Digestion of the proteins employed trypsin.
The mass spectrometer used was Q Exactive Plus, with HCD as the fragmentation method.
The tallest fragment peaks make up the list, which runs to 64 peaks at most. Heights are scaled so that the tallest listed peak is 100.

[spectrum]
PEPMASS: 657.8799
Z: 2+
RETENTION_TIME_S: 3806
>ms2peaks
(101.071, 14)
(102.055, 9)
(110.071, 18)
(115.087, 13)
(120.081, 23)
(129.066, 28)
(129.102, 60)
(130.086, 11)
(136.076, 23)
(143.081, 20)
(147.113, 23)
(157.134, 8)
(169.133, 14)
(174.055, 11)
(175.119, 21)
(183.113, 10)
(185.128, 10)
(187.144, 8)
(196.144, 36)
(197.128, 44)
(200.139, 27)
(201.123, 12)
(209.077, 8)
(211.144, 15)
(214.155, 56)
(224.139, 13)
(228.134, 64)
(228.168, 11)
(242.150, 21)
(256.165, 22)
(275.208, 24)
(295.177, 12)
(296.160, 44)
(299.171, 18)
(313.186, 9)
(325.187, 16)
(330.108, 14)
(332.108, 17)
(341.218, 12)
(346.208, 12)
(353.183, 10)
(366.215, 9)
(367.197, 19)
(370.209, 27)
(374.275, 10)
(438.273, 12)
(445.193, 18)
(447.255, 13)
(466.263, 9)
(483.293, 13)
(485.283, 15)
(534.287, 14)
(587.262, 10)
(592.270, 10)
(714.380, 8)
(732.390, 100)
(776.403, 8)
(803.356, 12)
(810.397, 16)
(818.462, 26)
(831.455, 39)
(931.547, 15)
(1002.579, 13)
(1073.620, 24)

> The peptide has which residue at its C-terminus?
K = lysine.

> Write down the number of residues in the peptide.
It has 12 residues.

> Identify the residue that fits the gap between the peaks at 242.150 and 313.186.
Observed difference: 71.036. Matching residue: alanine (A). Residue mass: 71.037.

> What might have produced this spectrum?
QIAALSEDIVKK (0.90)

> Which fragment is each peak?
101.071 a1
102.055 imm E
129.102 y1-H2O
130.086 y1-NH3
147.113 y1
214.155 a2
224.139 b2-H2O
242.150 b2
256.165 internal IAA
275.208 y2
295.177 b3-H2O
296.160 b3-NH3
313.186 b3
332.108 internal SED
366.215 y6++
367.197 b4-NH3
374.275 y3
445.193 internal LSED
810.397 b8-H2O
818.462 y7
931.547 y8
1002.579 y9
1073.620 y10

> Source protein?
AT4g32260/F10M6_100 (PDE334, Q42139), residues 204 to 215 (other genes whose proteins hold it: 1).